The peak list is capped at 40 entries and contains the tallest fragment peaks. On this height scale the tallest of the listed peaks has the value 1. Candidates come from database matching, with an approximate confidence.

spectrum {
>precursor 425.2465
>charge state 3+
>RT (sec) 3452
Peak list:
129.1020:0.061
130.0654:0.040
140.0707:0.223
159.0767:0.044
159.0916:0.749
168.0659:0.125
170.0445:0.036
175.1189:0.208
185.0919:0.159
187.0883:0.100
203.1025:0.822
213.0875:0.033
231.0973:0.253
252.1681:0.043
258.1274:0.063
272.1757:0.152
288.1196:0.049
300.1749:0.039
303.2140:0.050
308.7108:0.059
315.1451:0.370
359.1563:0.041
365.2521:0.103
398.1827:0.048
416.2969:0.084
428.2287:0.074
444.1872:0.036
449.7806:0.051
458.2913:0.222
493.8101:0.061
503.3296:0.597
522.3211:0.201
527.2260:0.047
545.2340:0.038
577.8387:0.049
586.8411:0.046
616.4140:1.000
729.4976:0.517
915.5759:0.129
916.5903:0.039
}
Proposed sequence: TEGAWILSLKR [firm]
Mods: none
Formula: C58H96N16O16
Precursor mass error: -1.1 ppm
Share of listed intensity explained: 84%
Bonds covered: 10 of 10
Residues whose order the peaks leave open: none
Fragment ions: 159.0916 -> W immonium | 175.1189 -> y1 | 203.1025 -> a2 | 213.0875 -> b2-H2O | 231.0973 -> b2 | 252.1681 -> y4^2 | 288.1196 -> b3 | 303.2140 -> y2 | 308.7108 -> y5^2 | 315.1451 -> int(GAW) | 359.1563 -> b4 | 365.2521 -> y6^2 | 416.2969 -> y3 | 428.2287 -> int(GAWI) | 444.1872 -> int(EGAW) | 449.7806 -> y7-NH3^2 | 458.2913 -> y7^2 | 493.8101 -> y8^2 | 503.3296 -> y4 | 522.3211 -> y9^2 | 527.2260 -> b5-H2O | 545.2340 -> b5 | 577.8387 -> y10-H2O^2 | 586.8411 -> y10^2 | 616.4140 -> y5 | 729.4976 -> y6 | 915.5759 -> y7

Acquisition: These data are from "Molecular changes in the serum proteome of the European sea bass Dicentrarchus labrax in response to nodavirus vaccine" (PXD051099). The biological material was derived from Dicentrarchus labrax. Sample details: material: blood serum. Proteins were subjected to digestion with trypsin. Measurements were performed with Orbitrap Exploris 480 as the instrument.